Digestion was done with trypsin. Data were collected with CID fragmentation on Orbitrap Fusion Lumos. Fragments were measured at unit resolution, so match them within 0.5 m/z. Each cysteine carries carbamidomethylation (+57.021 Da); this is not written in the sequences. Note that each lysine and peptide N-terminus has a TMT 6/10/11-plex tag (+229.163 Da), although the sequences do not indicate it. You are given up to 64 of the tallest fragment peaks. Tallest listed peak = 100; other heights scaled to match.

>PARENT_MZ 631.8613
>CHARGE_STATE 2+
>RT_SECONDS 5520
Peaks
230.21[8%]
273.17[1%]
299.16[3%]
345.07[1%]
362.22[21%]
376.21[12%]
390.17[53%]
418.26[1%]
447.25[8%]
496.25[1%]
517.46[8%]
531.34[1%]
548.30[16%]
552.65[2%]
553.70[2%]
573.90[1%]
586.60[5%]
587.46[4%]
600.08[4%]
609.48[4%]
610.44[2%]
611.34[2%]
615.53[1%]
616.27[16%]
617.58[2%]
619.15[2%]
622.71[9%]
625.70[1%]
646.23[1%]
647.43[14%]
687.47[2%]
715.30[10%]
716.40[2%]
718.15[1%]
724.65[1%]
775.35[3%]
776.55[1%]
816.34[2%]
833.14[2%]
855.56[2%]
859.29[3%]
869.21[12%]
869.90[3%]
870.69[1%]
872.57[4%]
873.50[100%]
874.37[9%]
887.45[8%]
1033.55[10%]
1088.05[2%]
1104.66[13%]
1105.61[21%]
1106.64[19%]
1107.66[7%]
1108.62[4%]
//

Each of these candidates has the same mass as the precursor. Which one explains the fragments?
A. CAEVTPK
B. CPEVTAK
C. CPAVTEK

Answer: B
b and y ions with a match: 5 for A, 11 for B and 5 for C.

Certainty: 99%
Annotation: y1 +K at 376.21, y2 +A at 447.25, y3 +T at 548.30, y4 +V at 647.43, y6 +PE at 873.50, b1 +C at 390.17, b3 +PE at 616.27, b4 +V at 715.30, b5 +T at 816.34, b6 +A at 887.45, a1 at 362.22, p-H2O 2+ at 622.71, b4 isotope at 716.40, y6 isotope at 874.37